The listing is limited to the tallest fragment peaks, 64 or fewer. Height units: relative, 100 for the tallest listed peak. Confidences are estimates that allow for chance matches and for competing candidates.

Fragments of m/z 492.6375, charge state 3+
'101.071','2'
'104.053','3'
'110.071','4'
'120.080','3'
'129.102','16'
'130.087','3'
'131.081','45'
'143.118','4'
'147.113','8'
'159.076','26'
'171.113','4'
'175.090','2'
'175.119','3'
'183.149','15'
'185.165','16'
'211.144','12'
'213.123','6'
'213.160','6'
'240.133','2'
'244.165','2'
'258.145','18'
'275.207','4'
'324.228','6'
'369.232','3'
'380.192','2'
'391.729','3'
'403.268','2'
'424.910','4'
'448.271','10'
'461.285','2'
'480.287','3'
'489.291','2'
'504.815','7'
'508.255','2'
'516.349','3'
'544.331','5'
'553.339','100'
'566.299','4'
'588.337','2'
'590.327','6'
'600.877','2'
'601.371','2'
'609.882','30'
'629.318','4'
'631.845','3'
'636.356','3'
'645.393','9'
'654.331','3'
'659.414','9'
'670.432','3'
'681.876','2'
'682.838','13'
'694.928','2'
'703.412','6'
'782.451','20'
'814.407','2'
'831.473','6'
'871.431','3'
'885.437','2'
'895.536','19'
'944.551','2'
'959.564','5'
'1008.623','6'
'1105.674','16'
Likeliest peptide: SAVLPILHEIQKK [99%]
Elemental formula: C68H118N18O18
Monoisotopic mass: 1474.8871 Da
Precursor error: +2.4 ppm
Backbone bonds with an ion: 12 of 12
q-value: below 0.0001
Order not fixed by the main ion series: none
What each peak is: 101.071 = Q immonium, 110.071 = H immonium, 129.102 = y1-H2O, 130.087 = y1-NH3, 131.081 = a2, 143.118 = AV-CO internal, 147.113 = y1, 159.076 = b2, 171.113 = AV internal, 183.149 = LP-CO internal, 185.165 = VL-CO internal, 211.144 = LP internal, 213.160 = VL internal, 240.133 = b3-H2O, 258.145 = b3, 275.207 = y2, 324.228 = LPI internal, 380.192 = LHE internal, 391.729 = y6(2+), 403.268 = y3, 448.271 = y7(2+), 461.285 = PILH internal, 504.815 = y8(2+), 516.349 = y4, 544.331 = y9-H2O(2+), 553.339 = y9(2+), 590.327 = PILHE internal, 600.877 = y10-H2O(2+), 601.371 = y10-NH3(2+), 609.882 = y10(2+), 645.393 = y5, 659.414 = y11(2+), 694.928 = y12(2+), 703.412 = PILHEI internal, 782.451 = y6, 895.536 = y7, 1008.623 = y8, 1105.674 = y9

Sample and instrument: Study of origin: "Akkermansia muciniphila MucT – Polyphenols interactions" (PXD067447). Taxonomy: Akkermansia muciniphila ATCC BAA-835. Conditions of this sample: strain: MucT (ATCC BAA-835); material: cells; medium: basal medium; treatment: vehicle control; time: 21 h. The digestion used trypsin. Acquired on Orbitrap Exploris 480 with HCD.